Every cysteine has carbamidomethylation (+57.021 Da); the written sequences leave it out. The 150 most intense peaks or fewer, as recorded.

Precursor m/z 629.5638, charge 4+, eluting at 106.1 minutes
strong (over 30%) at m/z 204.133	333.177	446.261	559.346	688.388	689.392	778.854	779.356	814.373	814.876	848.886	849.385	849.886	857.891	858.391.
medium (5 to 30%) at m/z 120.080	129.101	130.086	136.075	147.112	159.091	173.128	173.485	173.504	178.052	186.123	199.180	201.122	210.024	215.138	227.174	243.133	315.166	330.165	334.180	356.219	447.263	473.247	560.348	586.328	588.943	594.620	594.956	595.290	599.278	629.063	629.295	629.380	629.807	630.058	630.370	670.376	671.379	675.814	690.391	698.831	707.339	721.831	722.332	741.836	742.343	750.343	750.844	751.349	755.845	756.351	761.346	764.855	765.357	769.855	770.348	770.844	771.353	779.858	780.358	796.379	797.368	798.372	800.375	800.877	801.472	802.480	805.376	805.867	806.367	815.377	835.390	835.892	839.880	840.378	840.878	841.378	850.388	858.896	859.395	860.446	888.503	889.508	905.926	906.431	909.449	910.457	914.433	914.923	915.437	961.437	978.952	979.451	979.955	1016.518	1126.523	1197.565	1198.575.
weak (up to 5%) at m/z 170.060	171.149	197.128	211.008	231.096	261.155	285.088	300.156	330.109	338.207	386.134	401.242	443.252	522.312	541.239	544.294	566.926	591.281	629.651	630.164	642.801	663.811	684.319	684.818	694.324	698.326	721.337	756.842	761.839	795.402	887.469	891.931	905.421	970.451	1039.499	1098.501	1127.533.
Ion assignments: 147.112 (y(1)) | 204.133 (y(2)) | 333.177 (y(3)) | 446.261 (y(4)) | 559.346 (y(5)) | 688.388 (y(6)) | 801.472 (y(7)) | 401.242 (y(7)^2) | 888.503 (y(8)) | 961.437 (b(8)) | 1098.501 (b(9)) | 1197.565 (b(10)) | 599.278 (b(10)^2) | 642.801 (b(11)^2) | 721.831 (b(13)^2) | 750.343 (b(14)^2) | 778.854 (b(15)^2) | 814.373 (b(16)^2) | 857.891 (b(17)^2) | 914.433 (b(18)^2) | 978.952 (b(19)^2) | 129.101 (y(1)-18) | 130.086 (y(1)-17) | 186.123 (y(2)-18) | 315.166 (y(3)-18) | 670.376 (y(6)-18) | 285.088 (b(2)-17) | 386.134 (b(3)-17) | 541.239 (b(9)-17^2) | 684.319 (b(12)-18^2) | 684.818 (b(12)-17^2) | 741.836 (b(14)-17^2) | 769.855 (b(15)-18^2) | 770.348 (b(15)-17^2) | 805.376 (b(16)-18^2) | 805.867 (b(16)-17^2) | 848.886 (b(17)-18^2) | 905.421 (b(18)-18^2) | 905.926 (b(18)-17^2) | 970.451 (b(19)-17^2) | 173.128 (int. SL-28) | 199.180 (int. LL-28) | 201.122 (int. SL) | 215.138 (int. LE-28) | 227.174 (int. LL) | 243.133 (int. LE) | 300.156 (int. LEG) | 330.165 (int. SLE) | 338.207 (int. LEL-18) | 356.219 (int. LEL) | 443.252 (int. SLEL) | 159.091 (W immonium) | 334.180 (y(3) isotope) | 447.263 (y(4) isotope) | 560.348 (y(5) isotope) | 671.379 (y(6)-18 isotope) | 689.392 (y(6) isotope) | 690.391 (y(6) 2nd isotope) | 722.332 (b(13)^2 isotope) | 742.343 (b(14)-17^2 isotope) | 750.844 (b(14)^2 isotope) | 751.349 (b(14)^2 2nd isotope) | 770.844 (b(15)-17^2 isotope) | 779.356 (b(15)^2 isotope) | 779.858 (b(15)^2 2nd isotope) | 780.358 (b(15)^2 3rd isotope) | 802.480 (y(7) isotope) | 806.367 (b(16)-17^2 isotope) | 814.876 (b(16)^2 isotope) | 815.377 (b(16)^2 2nd isotope) | 849.385 (b(17)-18^2 isotope) | 849.886 (b(17)-18^2 2nd isotope) | 850.388 (b(17)-18^2 3rd isotope) | 858.391 (b(17)^2 isotope) | 858.896 (b(17)^2 2nd isotope) | 859.395 (b(17)^2 3rd isotope) | 889.508 (y(8) isotope) | 906.431 (b(18)-17^2 isotope) | 979.451 (b(19)^2 isotope) | 979.955 (b(19)^2 2nd isotope) | 1198.575 (b(10) isotope)
ID: WN[Deamidated]TEDKVSHVSTGGGASLELLEGK
Reliability: 0.98
PTMs: deamidation on N2 | Formula: C108H171N29O40 | Calculated monoisotopic mass: 2514.2238 Da | Error: +0.9 ppm | Intensity explained: 75% | Backbone bonds with an ion: 15 of 23 | Protein: Phosphoglycerate kinase 1 (Pgk1, P09411) | Location: 383-406 | Species: Mus musculus | Measured neutral mass: 2514.226 Da

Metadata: Sample organism: Mus musculus. The sample was digested using trypsin. Instrument: Orbitrap Fusion Lumos (fragmentation by HCD).